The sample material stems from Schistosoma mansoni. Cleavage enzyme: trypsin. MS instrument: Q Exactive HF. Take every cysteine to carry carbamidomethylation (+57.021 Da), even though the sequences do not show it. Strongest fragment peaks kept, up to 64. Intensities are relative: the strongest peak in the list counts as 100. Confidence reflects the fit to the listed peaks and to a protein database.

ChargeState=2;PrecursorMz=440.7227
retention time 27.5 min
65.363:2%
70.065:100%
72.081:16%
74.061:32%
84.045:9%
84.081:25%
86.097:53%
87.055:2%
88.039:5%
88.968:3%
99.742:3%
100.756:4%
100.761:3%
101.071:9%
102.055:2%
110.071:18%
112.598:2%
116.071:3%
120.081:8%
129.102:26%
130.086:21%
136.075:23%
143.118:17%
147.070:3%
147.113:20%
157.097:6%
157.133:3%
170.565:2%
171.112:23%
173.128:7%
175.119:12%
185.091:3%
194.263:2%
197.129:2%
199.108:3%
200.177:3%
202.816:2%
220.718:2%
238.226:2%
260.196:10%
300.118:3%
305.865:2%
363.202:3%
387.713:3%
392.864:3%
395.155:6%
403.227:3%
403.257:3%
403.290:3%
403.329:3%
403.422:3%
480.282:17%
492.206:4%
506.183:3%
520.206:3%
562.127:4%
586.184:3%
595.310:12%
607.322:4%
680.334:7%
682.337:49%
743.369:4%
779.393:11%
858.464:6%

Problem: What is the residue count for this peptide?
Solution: 8 amino acid residues.

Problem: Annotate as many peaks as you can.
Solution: 147.113 = y1; 260.196 = y2; 480.282 = y4; 595.310 = y5; 682.337 = y6; 779.393 = y7; 199.108 = b2; 129.102 = y1-18; 130.086 = y1-17; 74.061 = a1; 171.112 = a2; 157.097 = internal PS-28; 185.091 = internal PS; 300.118 = internal PSD; 520.206 = internal PSDGY; 70.065 = Imm-P; 84.081 = Imm-K-17; 86.097 = Imm-L/I; 88.039 = Imm-D; 136.075 = Imm-Y

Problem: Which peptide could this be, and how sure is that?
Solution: {"TPSDGYLK": "99%"}